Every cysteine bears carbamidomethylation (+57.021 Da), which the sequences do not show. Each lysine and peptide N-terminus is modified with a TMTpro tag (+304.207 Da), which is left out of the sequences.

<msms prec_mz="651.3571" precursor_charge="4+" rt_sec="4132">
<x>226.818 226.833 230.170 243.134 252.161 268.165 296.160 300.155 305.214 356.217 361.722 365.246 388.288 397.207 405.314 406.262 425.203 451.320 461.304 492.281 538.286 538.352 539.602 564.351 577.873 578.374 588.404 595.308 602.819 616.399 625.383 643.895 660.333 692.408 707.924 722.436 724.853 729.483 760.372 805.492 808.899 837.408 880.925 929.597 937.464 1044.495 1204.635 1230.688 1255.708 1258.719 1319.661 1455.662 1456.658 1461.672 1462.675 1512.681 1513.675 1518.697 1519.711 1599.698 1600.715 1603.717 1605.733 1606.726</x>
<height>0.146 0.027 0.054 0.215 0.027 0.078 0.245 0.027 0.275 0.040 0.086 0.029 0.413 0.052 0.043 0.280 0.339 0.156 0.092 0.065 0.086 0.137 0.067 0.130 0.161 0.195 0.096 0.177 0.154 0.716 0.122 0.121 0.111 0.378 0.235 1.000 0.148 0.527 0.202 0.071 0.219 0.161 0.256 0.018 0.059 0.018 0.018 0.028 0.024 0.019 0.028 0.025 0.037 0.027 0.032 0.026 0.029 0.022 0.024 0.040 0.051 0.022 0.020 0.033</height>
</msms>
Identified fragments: 616.399 b(3), 729.483 b(4), 406.262 b(1), 305.214 cleaved tag, 880.925 y(13)++, 808.899 y(11)++, 760.372 y(10)++, 837.408 y(12)++, 602.819 y(7)++, 724.853 y(9)++, 660.333 y(8)++, 588.404 a(3), 539.602 y(11)+++, 937.464 y(14)++, 1319.661 y(8), 1204.635 y(7), 929.597 b(6)
Peptide matches:
* TPLIISGPAEDSSEMYKR, 99%
Molecular formula: C102[13C]14H190N24[15N]4O36S; Calculated mass: 2601.3969 Da; Error: +0.9 ppm; Matched intensity: 38%; Backbone bonds with an ion: 10 of 17; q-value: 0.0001

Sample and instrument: Peptides were generated by digestion with trypsin. Measured on Orbitrap Fusion Lumos.